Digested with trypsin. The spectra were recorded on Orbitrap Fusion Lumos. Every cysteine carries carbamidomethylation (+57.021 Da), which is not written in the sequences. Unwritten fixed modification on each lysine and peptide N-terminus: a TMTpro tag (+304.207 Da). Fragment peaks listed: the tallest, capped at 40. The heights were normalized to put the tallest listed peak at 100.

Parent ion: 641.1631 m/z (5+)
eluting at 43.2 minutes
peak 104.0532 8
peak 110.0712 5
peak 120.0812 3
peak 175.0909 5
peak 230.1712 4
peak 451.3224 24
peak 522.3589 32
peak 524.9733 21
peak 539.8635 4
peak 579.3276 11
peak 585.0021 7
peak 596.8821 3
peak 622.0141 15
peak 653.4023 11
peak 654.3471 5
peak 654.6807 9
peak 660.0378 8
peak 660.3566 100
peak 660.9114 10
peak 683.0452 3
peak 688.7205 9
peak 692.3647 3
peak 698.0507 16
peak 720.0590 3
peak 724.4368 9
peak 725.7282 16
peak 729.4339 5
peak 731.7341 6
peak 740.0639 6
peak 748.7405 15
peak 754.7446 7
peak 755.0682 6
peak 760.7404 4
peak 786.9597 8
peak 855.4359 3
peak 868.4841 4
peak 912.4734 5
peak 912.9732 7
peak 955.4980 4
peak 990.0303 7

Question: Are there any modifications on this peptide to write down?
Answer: Nope.

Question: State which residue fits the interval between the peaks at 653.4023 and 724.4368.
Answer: It works out to 71.0345, which fits alanine (A) (residue mass 71.0371).

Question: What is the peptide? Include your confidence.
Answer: IKVENQHDYQDITSVVAMAK - 99%

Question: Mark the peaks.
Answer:
y1: 451.32
y2: 522.36
y3: 653.40
y4: 724.44
b4++: 539.86
b5++: 596.88
b6++: 660.91
b8++: 786.96
b8+++: 524.97
b9++: 868.48
b9+++: 579.33
b10+++: 622.01
b11++: 990.03
b11+++: 660.36
b12+++: 698.05
b13+++: 731.73
b14+++: 760.74
Imm-M: 104.05
Imm-H: 110.07

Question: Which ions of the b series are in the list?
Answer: b4, b5, b6, b8, b9, b10, b11, b12, b13 and b14.